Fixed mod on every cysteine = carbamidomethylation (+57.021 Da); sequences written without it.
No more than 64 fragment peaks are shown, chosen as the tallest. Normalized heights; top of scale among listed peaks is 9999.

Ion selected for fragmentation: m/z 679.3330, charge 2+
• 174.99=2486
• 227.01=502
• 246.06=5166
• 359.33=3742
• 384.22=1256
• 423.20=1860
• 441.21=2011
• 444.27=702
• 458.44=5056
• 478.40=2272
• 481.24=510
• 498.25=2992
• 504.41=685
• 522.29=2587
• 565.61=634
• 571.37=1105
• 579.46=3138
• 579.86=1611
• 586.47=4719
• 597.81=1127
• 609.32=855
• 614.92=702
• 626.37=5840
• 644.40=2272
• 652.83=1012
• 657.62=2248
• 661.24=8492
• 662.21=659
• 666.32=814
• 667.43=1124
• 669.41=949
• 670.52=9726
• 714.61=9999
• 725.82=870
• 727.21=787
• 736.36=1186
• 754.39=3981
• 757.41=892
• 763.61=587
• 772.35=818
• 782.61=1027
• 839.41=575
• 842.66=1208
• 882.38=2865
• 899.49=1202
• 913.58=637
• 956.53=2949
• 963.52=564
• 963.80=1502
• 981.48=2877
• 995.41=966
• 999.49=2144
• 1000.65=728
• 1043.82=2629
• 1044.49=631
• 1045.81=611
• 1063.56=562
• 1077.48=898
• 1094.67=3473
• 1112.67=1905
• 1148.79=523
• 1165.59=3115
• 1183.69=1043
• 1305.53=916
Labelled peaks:
ion	m/z
y1 +R	174.99
y2 +A	246.06
y3 +L	359.33
y4 +V	458.44
y5 +Q	586.47
y6 +A	657.62
y7 +G	714.61
y8 +Q	842.66
y9 +G	899.49
y10 +G	956.53
y11 +S	1043.82
y12(2+) +N	579.46
y13(2+) +A	614.92
b7	644.40
b9 +GA	772.35
b11 +QV	999.49
b12 +L	1112.67
b13 +A	1183.69
b4-H2O	384.22
b5-H2O	441.21
b6-H2O	498.25
b7-H2O	626.37
b9-H2O	754.39
b10-H2O	882.38
b11-H2O	981.48
b12-H2O	1094.67
b13-H2O	1165.59
precursor-H2O(2+)	670.52
b11 iso1	1000.65
First choice: EANSGGQGAQVLAR
Assignment confidence: high, 99%
Modified residues: none | From protein: Tungsten-containing aldehyde:ferredoxin oxidoreductase (aor1, A0A975BA10) | Protein positions: 87-100 | Species: Desulfonema limicola | Order not fixed by the main ion series: none

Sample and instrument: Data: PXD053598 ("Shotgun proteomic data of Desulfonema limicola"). Species sampled: Desulfonema limicola str. Jadebusen. Cell pellets lysed in urea/thiourea buffer, reduced, alkylated, trypsin in-solution digest; 1 µg peptides on nanoRSLC trap plus 25 cm C18 column, 240-min gradient, captive spray ESI positive, amaZon speed ETD ion trap, top-20 MS/MS. The sample: strain: Jadebusen; material: cells; extract: whole-cell urea/thiourea lysate, tryptic in-solution digest (shotgun). The sample was digested using trypsin. The spectra were recorded on Bruker Daltonics amaZon series. Expect fragment mass errors of up to 0.5 m/z.